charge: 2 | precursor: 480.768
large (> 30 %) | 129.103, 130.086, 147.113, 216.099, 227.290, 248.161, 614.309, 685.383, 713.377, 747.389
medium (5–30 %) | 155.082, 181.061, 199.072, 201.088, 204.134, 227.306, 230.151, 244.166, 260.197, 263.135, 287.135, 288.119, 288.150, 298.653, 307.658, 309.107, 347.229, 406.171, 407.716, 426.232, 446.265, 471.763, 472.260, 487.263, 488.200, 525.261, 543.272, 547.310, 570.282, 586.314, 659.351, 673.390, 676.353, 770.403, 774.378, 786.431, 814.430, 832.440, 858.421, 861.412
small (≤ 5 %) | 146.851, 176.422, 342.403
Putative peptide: RMPGTAVTK (near certain, 98%)
Modifications: none
Calculated mass: 959.5222 Da
Share of listed intensity explained: 66%
Backbone bonds with an ion: 5 of 8
Measured neutral mass: 959.521 Da
Residues whose order the peaks leave open: R1-M2, P3-T5
Ion assignments:
- y1-H2O, 129.10
- y1-NH3, 130.09
- y1, 147.11
- int(PG), 155.08
- y2-H2O, 230.15
- y2, 248.16
- b5-H2O++, 263.14
- b2, 288.15
- b6-H2O++, 298.65
- b6++, 307.66
- y3, 347.23
- b8++, 407.72
- p-H2O++, 471.76
- p-NH3++, 472.26
- b5-H2O, 525.26
- b5, 543.27
- a6, 586.31
- b6, 614.31
- y7, 673.39
- a7, 685.38
- b7, 713.38
- a8, 786.43
- b8, 814.43

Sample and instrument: Source species: Arabidopsis thaliana. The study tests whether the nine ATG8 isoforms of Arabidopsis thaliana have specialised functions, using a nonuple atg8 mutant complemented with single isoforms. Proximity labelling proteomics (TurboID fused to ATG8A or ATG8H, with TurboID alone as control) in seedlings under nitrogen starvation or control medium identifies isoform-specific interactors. Sample conditions: strain: Col-0; material: seedlings, 7-day-old; extract: streptavidin pull-down of biotinylated proteins, on-bead trypsin digest. Proteins were subjected to digestion with trypsin. Spectra from Orbitrap Exploris 480, fragmentation method HCD.